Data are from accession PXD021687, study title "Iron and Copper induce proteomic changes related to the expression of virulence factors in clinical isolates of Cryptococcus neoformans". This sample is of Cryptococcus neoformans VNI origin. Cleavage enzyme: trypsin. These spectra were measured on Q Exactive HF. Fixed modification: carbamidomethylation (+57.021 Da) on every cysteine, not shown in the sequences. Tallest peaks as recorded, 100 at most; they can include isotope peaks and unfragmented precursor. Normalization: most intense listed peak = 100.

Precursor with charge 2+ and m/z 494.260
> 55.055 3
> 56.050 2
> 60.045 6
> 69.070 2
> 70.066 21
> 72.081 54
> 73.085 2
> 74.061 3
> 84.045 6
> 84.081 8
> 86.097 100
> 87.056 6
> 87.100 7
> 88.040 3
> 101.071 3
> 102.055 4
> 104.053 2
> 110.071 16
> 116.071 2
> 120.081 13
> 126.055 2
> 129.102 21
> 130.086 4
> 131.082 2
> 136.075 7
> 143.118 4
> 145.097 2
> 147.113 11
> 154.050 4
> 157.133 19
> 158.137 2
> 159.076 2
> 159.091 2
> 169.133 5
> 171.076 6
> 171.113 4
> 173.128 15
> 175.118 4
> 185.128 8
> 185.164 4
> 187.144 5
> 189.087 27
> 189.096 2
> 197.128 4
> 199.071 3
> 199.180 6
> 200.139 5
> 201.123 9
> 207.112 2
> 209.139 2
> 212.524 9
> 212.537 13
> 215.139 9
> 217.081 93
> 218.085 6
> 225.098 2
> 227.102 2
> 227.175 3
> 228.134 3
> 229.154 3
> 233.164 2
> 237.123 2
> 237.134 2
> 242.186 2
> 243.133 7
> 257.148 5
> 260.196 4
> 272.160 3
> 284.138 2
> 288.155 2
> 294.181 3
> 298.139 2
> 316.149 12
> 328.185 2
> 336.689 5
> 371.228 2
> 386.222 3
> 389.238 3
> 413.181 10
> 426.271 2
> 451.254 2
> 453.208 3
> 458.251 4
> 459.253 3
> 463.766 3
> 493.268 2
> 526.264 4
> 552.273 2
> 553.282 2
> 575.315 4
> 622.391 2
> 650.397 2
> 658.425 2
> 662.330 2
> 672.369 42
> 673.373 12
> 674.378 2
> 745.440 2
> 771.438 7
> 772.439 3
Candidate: SEVPWEIK [near certain, 99%]
PTMs: none
Elemental formula: C46H70N10O14
Species: Cryptococcus neoformans
Marked peaks: imm(L/I) (86.10), b2 (217.08), imm(V) (72.08), y5 (672.37), a2 (189.09), imm(P) (70.07), y1-H2O (129.10), y5 iso1 (673.37), b3 (316.15), y1 (147.11), int(PWE) (413.18), int(EI-CO) (215.14), imm(K-NH3) (84.08), imm(L/I) iso1 (87.10), y6 (771.44), int(EI) (243.13), b2 iso1 (218.09), a1 (60.05), imm(E-H2O) (84.05), int(VP-CO) (169.13), y5²⁺ (336.69), y1-NH3 (130.09), y2 (260.20), int(PWEI) (526.26), int(VP) (197.13), y4 (575.32), imm(E) (102.06), y6²⁺ (386.22), b2-H2O (199.07), y3 (389.24), y6 iso1 (772.44), imm(V) iso1 (73.09), b3-H2O (298.14), y3-H2O (371.23), int(PW) (284.14), y5 iso2 (674.38), imm(W) (159.09), y2-H2O (242.19), a3 (288.16)